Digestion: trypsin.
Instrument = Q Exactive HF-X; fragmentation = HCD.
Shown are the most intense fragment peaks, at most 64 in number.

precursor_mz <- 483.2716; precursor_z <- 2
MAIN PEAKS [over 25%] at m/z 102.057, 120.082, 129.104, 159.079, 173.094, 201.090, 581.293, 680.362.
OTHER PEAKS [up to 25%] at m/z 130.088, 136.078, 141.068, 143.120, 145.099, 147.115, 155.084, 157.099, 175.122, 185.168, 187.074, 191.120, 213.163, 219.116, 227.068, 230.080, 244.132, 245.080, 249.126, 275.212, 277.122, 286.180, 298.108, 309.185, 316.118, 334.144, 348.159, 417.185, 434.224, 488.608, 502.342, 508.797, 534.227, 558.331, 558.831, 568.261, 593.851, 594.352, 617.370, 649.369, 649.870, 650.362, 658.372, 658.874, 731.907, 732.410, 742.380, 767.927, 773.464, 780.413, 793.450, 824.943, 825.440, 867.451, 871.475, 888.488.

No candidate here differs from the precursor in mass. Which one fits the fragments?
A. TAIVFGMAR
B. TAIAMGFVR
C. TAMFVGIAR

The answer is A. Matches (b and y ions) = 7 for A, 5 for B and 3 for C.

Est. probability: 98%
Fragment matches:
ion	m/z
y1	175.122
y4	434.224
y5	581.293
y6	680.362
y7	793.450
b2	173.094
b3	286.180
b2-H2O	155.084
a2	145.099
immonium F	120.082